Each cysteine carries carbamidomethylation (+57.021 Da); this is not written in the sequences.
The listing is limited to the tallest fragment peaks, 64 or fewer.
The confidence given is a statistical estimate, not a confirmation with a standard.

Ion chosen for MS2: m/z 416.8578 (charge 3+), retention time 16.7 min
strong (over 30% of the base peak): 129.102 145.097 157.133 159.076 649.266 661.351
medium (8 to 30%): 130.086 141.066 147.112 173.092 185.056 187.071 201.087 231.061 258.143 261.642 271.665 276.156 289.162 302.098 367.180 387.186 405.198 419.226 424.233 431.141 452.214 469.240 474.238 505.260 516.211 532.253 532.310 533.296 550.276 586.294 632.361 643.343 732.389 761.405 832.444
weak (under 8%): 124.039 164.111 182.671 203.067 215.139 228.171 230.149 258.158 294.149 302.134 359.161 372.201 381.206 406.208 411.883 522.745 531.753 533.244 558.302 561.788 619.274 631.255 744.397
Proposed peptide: DADDAEVKEEK
Confidence: very high, 99%
Modifications: none
Chemical formula: C50H81N13O24
Calculated mass: 1247.5517 Da
Bonds covered: 9 of 10
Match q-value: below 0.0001
Species: Trichoplusia ni
Stretches of unproven order: D1-A2
Peak assignments: 147.11 [y1 +K] | 276.16 [y2 +E] | 405.20 [y3 +E] | 533.30 [y4 +K] | 632.36 [y5 +V] | 761.41 [y6 +E] | 381.21 [y6^2] | 832.44 [y7 +A] | 474.24 [y8^2 +D] | 531.75 [y9^2 +D] | 187.07 [b2 +DA] | 302.10 [b3 +D] | 129.10 [y1-H2O] | 130.09 [y1-NH3] | 258.14 [y2-H2O] | 387.19 [y3-H2O] | 372.20 [y6-H2O^2] | 522.75 [y9-H2O^2] | 159.08 [a2] | 431.14 [internal DDAE]

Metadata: Sample organism: Trichoplusia ni. Sample details: strain: High Five cells; material: purified recombinant human UBR4/KCMF1/CALM1 complex with copurified insect proteins; extract: HisTrap affinity and size-exclusion purification. The digest was prepared with trypsin. Acquisition: HCD on Orbitrap Exploris 480.